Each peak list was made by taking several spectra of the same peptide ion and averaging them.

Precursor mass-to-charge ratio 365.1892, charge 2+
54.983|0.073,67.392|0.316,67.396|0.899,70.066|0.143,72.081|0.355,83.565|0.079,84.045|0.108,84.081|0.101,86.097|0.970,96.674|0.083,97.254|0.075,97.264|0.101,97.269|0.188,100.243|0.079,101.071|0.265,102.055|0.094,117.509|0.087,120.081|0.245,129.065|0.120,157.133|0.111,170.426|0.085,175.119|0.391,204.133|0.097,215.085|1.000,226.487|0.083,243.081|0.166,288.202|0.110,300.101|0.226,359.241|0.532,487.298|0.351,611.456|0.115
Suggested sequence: C[Pyro-carbamidomethyl]VGAALR 99%
Calculated mass: 728.3639 Da
Matched intensity: 59%
Stretches of unproven order: C1-V2
Marked peaks: 215.085 = a2, 86.097 = imm. L/I, 359.241 = y3, 175.119 = y1, 72.081 = imm. V, 487.298 = y5, 101.071 = internal GA-CO, 300.101 = b3, 243.081 = b2, 129.065 = internal GA, 288.202 = y2

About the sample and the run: Taxonomy: Escherichia coli. Fragmentation: HCD.